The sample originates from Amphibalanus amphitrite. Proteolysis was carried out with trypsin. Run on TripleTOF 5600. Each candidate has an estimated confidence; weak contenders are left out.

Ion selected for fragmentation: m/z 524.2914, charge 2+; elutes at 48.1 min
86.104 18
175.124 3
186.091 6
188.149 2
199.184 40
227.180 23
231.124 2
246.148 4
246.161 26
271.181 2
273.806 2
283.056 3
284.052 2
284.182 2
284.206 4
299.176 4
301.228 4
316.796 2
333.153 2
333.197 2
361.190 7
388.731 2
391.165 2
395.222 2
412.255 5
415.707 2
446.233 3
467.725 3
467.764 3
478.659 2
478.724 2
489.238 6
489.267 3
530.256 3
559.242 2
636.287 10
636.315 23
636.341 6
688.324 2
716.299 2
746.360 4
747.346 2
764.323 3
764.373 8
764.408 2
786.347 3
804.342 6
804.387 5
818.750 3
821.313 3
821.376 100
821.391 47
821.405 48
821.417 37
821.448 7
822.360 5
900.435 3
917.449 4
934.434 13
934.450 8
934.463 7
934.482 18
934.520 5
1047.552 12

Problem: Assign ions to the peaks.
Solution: {"y1": 175.124, "y2": 246.161, "y3": 361.190, "y4": 489.238, "y5": 636.315, "y6": 764.373, "y7": 821.391, "y8": 934.482, "y8²⁺": 467.725, "b2": 227.180, "b3": 284.206, "b4": 412.255, "y6-H2O": 746.360, "y6-NH3": 747.346, "y7-NH3": 804.342, "y8-NH3": 917.449, "b4-NH3": 395.222, "a2": 199.184, "internal LGQ": 299.176, "internal GQF": 333.153, "internal FQD": 391.165}

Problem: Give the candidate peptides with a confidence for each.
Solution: ILGQFQDAR (very high)

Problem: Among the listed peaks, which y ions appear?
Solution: y1, y2, y3, y4, y5, y6, y7 and y8.

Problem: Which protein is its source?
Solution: Hemocytin (HMCT_1, A0A6A4WMC1), residues 238 to 246.

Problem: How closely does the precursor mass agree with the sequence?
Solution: The calculated m/z equals 524.2827; accordingly, the error equals +16.6 ppm.